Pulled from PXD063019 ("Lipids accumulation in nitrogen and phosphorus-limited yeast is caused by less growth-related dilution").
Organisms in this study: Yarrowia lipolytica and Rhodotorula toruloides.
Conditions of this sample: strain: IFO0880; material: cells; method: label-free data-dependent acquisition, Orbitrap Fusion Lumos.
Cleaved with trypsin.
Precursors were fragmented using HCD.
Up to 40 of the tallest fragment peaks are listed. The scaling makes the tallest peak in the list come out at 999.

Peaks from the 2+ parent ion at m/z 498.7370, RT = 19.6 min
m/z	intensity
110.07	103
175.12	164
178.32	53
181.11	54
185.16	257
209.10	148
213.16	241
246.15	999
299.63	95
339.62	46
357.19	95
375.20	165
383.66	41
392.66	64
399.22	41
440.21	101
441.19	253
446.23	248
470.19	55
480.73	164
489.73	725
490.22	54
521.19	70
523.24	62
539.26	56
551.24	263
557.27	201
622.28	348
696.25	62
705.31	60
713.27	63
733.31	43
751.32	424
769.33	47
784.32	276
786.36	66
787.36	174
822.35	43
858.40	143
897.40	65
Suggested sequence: unassigned
Measured neutral mass: 995.459 Da